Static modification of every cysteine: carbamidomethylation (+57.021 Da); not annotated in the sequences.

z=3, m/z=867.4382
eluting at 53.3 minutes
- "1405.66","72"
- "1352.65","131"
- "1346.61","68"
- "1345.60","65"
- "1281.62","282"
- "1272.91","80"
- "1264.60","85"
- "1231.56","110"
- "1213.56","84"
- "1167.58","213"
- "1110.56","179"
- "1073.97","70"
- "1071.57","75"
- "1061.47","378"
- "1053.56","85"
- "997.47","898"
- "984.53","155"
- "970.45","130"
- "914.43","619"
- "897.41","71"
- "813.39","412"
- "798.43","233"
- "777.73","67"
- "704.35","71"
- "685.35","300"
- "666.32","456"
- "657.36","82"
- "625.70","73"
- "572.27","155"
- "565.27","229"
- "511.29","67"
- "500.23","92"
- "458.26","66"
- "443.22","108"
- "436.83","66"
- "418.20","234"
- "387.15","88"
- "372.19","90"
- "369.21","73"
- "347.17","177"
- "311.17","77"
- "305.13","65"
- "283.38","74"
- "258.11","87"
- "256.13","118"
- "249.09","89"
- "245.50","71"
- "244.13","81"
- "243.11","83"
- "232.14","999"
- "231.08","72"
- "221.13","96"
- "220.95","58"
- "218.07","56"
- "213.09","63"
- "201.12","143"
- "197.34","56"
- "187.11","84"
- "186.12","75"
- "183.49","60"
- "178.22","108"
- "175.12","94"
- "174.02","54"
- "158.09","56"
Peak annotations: y1 +R = 175.12, y2 +G = 232.14, y3 +D = 347.17, y4 +A = 418.20, y5 +F = 565.27, y6 +T = 666.32, y7 +F = 813.39, y8 +T = 914.43, y9 +M[Oxidation] = 1061.47, y11 +GI = 1231.56, b2 +GK = 186.12, b4 +DA = 372.19, b5 +A = 443.22, b6 +E = 572.27, b7 +I = 685.35, b8 +I = 798.43, b10 +SV = 984.53, b11 +S = 1071.57, y1-17 = 158.09, y8-17 = 897.41, y9-64 = 997.47, y10-64 = 1110.56, y11-64 = 1167.58, y11-18 = 1213.56, y12-64 = 1281.62, y13-64 = 1352.65, b11-18 = 1053.56, a7 = 657.36, SV internal = 187.11, IS internal = 201.12, M[Oxidation]T-18 internal = 231.08, ANG internal = 243.11, KD internal = 244.13, M[Oxidation]T internal = 249.09, DAA internal = 258.11, DAAE internal = 387.15
Leading candidate: GKDAAEIISVSLANGIM[Oxidation]TFTFADGR 99%
Modified residues: oxidation on M17 | Calculated monoisotopic mass: 2599.2952 Da | Mass error: -0.9 ppm | Matched intensity: 79% | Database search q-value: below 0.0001 | Protein match: PKD domain containing protein (Fjoh_1873, A5FIR6) | Position in protein: 137-161 | Precursor neutral mass: 2599.293 Da | Stretches of unproven order: G1-K2, D3-A4, S9-V10, L12-N14, G15-I16

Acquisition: Sample species: Flavobacterium johnsoniae UW101. Digestion: trypsin. Data acquired on Orbitrap Fusion Lumos.